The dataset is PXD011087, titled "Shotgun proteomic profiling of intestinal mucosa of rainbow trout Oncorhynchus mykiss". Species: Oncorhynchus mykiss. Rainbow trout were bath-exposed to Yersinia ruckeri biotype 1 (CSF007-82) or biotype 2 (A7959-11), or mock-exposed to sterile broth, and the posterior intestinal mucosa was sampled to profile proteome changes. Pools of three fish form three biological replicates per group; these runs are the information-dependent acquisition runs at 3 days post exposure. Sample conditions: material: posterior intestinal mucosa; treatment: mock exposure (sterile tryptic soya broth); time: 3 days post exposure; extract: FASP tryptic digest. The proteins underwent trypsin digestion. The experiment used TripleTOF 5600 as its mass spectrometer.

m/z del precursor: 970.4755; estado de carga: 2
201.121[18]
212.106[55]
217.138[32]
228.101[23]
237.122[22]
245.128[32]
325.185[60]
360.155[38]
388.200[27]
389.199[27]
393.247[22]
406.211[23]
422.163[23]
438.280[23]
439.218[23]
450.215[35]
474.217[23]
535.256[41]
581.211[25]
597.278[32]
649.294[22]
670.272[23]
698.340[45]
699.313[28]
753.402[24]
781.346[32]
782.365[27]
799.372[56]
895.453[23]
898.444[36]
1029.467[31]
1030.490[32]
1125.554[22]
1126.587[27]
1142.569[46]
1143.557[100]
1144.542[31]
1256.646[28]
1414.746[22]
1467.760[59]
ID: LMDNPNILMVTYEQMK
How sure: very strong
Formula: C84H138N20O26S3
Error: +5.7 ppm
Matched intensity: 36%
Measured neutral mass: 1938.936 Da
Order not shown by the fragments: L1-M2, N4-I7, T11-Y12, Q14-K16
Explained peaks: 325.185 PNI internal | 799.372 y6+ | 1142.569 y9+ | 535.256 y4+ | 360.155 b3+ | 898.444 y7+ | 781.346 b7-NH3+ | 217.138 a2+ | 245.128 b2+ | 1029.467 y8+ | 388.200 y3-H2O+ | 406.211 y3+ | 1125.554 y9-NH3+